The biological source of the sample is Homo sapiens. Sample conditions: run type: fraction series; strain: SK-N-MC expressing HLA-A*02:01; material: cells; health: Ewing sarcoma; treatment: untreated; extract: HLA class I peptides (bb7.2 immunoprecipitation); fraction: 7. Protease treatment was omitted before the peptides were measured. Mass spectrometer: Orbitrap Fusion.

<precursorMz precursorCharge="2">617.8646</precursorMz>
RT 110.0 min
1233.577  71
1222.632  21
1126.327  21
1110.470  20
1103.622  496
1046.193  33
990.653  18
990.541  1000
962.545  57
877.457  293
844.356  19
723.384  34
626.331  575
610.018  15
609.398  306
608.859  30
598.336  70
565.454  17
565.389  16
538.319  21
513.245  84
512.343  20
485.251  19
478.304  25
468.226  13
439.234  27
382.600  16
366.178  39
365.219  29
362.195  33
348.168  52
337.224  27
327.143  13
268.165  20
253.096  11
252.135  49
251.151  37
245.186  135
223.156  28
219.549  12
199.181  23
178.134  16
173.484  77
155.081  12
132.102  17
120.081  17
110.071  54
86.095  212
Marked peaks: 86.095 Imm-L/I | 110.071 Imm-H | 120.081 Imm-F | 132.102 y1 | 155.081 internal PG | 223.156 a2 | 245.186 y2 | 251.151 b2 | 252.135 internal PPG | 268.165 internal PGL | 348.168 b3-18 | 362.195 b6^2+ | 365.219 internal LPPG | 366.178 b3 | 439.234 b8^2+ | 478.304 internal PPGLL | 485.251 a4 | 512.343 y5 | 513.245 b4 | 598.336 a5 | 608.859 parent-18^2+ | 609.398 y6 | 626.331 b5 | 723.384 b6 | 877.457 b8 | 962.545 a9 | 990.541 b9 | 1103.622 b10
Call: HLDFLPPGLLL, probability 99%
Modifications: none | Precursor mass error: +2.0 ppm | Share of listed intensity explained: 89% | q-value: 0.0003 | Organism: Homo sapiens | Residues the ladder does not order: H1-L2, P7-G8